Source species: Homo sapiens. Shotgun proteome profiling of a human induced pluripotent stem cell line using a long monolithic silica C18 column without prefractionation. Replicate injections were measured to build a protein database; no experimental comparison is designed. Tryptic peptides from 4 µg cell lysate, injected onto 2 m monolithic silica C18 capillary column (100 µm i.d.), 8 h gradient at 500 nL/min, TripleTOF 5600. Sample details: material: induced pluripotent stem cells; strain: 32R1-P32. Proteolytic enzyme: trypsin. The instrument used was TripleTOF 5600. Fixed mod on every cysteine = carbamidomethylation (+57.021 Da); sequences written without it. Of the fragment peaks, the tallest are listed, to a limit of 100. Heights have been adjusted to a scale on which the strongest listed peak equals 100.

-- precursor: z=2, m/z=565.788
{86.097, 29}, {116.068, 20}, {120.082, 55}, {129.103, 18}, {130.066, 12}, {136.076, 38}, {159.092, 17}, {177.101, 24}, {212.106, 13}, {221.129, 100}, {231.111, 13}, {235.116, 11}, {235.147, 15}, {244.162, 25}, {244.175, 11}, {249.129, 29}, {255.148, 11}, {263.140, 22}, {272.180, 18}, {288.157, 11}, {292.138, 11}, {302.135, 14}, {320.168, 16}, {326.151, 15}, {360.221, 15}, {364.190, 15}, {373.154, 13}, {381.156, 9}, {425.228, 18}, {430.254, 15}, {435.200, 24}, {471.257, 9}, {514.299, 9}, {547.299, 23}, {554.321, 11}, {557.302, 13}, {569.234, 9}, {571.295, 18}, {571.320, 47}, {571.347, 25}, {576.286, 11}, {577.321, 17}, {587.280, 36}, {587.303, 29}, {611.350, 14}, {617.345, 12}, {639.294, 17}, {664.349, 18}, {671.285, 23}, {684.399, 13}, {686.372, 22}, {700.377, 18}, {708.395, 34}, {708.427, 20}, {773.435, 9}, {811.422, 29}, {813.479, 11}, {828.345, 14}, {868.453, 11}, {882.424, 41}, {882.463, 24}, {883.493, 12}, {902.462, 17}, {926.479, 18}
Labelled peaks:
immonium F	120.082
y1-18	129.103
immonium W	159.092
a2	221.129
b2-18	231.111
y2	244.162
b2	249.129
b3	320.168
y3	430.254
y4	577.321
y5	664.349
y6	811.422
y7	882.463
Best candidate: TFAFSFWPK (99%)
Modified residues: none; Theoretical neutral mass: 1129.5597 Da; Share of listed intensity explained: 29%; From protein: Chromodomain-helicase-DNA-binding protein 7 (CHD7, Q9P2D1); Observed mass: 1129.561 Da; Stretches of unproven order: T1-F2, P8-K9